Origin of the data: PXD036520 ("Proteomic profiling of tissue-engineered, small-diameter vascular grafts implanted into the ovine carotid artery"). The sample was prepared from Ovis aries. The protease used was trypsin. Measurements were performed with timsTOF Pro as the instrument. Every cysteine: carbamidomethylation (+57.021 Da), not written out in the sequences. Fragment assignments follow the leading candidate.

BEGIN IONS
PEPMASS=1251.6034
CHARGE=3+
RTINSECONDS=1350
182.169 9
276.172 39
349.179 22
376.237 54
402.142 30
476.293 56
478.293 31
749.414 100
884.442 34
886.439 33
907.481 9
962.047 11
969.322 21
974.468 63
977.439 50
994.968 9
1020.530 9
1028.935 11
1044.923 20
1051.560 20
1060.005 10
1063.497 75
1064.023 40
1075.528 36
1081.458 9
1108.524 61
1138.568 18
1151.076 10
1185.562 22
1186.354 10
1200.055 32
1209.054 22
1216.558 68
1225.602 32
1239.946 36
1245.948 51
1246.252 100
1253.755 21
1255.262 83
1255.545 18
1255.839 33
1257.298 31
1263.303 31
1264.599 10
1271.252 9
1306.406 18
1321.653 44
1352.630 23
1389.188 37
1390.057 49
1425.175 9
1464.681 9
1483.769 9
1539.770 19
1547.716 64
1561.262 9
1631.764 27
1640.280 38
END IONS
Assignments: y2 +TR (276.172) | y7 (749.414) | y9 +SA (907.481) | y12 +SGS (1138.568) | y13 +S (1225.602) | y17 (1539.770) | y34(2+) (1561.262) | y36(2+) +GT (1640.280) | b27(2+) (1264.599) | y14-NH3 (1321.653) | y36-NH3(2+) (1631.764)
Best match: TVLCGTCGQPADKAPASGSGAQVGGSISSGSSASSVTVTR
Est. probability: 0.60
Alternatives: other (0.40)